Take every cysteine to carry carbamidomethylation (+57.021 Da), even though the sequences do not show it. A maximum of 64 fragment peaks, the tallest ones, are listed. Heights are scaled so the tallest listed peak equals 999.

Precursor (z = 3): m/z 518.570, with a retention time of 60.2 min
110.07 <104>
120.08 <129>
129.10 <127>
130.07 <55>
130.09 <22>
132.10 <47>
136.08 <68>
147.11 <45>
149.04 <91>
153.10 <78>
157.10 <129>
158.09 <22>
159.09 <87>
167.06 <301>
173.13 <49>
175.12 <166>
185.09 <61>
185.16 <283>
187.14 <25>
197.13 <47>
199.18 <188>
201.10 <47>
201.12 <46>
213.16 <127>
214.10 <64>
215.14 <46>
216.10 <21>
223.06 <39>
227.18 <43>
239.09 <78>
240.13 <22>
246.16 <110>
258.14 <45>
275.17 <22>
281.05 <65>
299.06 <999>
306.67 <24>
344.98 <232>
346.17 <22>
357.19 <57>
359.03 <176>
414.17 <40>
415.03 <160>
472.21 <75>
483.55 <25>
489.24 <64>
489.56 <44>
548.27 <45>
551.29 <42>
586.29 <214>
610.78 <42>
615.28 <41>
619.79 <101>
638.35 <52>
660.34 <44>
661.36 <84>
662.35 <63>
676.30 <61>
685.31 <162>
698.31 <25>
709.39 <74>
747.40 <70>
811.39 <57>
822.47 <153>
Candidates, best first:
* SPMSDSVLLPNEAR plus a calcium ion in place of two protons (+37.947 Da), site not determined 40%
* another sequence or form 60%
Annotated peaks: 157.10: a2 | 158.09: y1-NH3 | 175.12: y1 | 185.09: b2 | 246.16: y2 | 357.19: y3-H2O | 472.21: y4-NH3 | 489.24: y4 | 489.56: y13³⁺ | 586.29: y5 | 610.78: y11-H2O²⁺ | 619.79: y11²⁺ | 676.30: y12-H2O²⁺ | 685.31: y12²⁺

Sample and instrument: The sample is from Dreissena polymorpha. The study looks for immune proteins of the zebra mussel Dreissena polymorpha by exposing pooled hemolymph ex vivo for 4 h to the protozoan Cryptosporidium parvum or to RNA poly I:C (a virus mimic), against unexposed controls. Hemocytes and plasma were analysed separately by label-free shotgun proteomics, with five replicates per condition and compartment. Digestion protease: trypsin. Which instrument? Q Exactive HF.